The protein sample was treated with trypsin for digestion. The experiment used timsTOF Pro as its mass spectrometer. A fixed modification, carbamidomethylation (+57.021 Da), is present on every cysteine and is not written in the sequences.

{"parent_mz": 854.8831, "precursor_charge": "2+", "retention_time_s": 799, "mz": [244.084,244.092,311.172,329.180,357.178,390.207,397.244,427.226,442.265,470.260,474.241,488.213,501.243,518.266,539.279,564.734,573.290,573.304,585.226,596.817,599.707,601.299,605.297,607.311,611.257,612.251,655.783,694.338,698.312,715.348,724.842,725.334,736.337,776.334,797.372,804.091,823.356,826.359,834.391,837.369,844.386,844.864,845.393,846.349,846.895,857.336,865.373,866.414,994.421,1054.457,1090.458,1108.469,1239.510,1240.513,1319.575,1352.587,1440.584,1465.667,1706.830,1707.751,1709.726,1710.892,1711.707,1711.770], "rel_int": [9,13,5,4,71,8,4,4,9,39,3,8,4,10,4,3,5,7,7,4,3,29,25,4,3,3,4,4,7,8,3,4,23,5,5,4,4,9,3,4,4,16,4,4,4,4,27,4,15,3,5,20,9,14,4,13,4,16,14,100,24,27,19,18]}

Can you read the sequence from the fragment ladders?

A neutral mass of 1707.752 Da follows from the precursor at m/z 854.8831 with charge 2+.

From a start of water plus a proton (19.018), the y ions read from the C-terminal end:
y? 390.207: +371.189 = unidentified residues
y? 518.266: +128.059 = Q
y? 605.297: +87.031 = S
y? 736.337: +131.040 = M
y? 865.373: +129.036 = E
y? 994.421: +129.048 = E
y? 1108.469: +114.048 = N
y? 1239.510: +131.041 = M
y? 1352.587: +113.077 = L/I
y? 1465.667: +113.080 = L/I
Beyond the last y ion, up to the whole peptide (MH+): 243.09 = maybe D + Q, or E + N, or G + W; order not shown

b series, N-terminal residue first, counted from a proton (1.007):
b? 244.092: +243.085 = maybe D + Q, or E + N, or G + W; order not shown
b? 357.178: +113.086 = L/I
b? 470.260: +113.082 = L/I
b? 601.299: +131.039 = M
b? 715.348: +114.049 = N
b? 844.386: +129.038 = E
b? 1319.575: +475.189 = unidentified residues
From the last b ion to the whole peptide (MH+, less water): 371.17 = unidentified residues

Combined: [243.085]LLMNEEMSQ[371.189]. These steps give only the mass of each gap. Mass does not tell L from I, so L stands for either.

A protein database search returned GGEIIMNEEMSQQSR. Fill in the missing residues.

- GGE: calculated 243.086, observed 243.085
- QSR: calculated 371.192, observed 371.189
Total: 1707.756 Da calculated, 1707.752 Da from the precursor.

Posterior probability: 99%
Fragment ions:
244.092 → b3
329.180 → a4
357.178 → b4
390.207 → y3
442.265 → a5
470.260 → b5
488.213 → IMNE internal
501.243 → y4-NH3
518.266 → y4
573.304 → a6
601.299 → b6
605.297 → y5
611.257 → y10-H2O(2+)
698.312 → b7-NH3
715.348 → b7
736.337 → y6
826.359 → y14(2+)
844.386 → b8
845.393 → b8 13C
865.373 → y7
994.421 → y8
1090.458 → y9-H2O
1108.469 → y9
1239.510 → y10
1240.513 → y10 13C
1319.575 → b12
1352.587 → y11
1465.667 → y12